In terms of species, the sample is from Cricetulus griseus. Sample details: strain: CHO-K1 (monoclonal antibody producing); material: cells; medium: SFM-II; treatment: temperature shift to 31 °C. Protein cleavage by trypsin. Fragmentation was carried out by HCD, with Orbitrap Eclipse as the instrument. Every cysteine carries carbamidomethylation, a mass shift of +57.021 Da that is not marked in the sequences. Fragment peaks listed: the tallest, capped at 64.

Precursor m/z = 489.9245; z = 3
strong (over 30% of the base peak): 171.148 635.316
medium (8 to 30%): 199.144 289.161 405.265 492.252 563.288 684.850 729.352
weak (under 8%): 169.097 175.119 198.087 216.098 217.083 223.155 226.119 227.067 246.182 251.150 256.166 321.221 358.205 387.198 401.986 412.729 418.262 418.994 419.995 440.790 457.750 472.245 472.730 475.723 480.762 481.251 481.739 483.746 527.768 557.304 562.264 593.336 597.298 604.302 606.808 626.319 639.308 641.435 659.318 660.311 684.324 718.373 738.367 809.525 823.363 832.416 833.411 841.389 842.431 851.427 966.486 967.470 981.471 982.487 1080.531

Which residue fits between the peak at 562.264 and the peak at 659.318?
The distance between the peaks is 97.054, which fits the residue mass of proline (P), 97.053.

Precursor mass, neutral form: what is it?
The value is 1466.752 Da, the product of (m/z − 1.00728) and 3.

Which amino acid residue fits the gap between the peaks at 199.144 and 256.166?
The gap is 57.022, which matches glycine (G), residue mass 57.021.

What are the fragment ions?
175.119	y(1) +R
289.161	y(3) +GG
562.264	y(6) +ASD
659.318	y(7) +P
492.252	y(10)^2 +PAR
527.768	y(11)^2 +A
563.288	y(12)^2 +A
606.808	y(13)^2 +S
635.316	y(14)^2 +G
684.850	y(15)^2 +V
199.144	b(2) +VV
256.166	b(3) +G
966.486	y(10)-NH3
483.746	y(10)-NH3^2
626.319	y(14)-H2O^2
480.762	b(11)-NH3^2
171.148	a(2)
169.097	internal AP
198.087	internal GSA-H2O
216.098	internal GSA

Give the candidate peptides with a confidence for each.
VVGSAAPARPASDGGR
Certainty: 99%

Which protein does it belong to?
LOW QUALITY PROTEIN: protein FAM8A1 isoform X2 (Fam8a1, A0A9J7GUV8), residues 235 to 250; the same sequence is also encoded elsewhere (other genes: 1).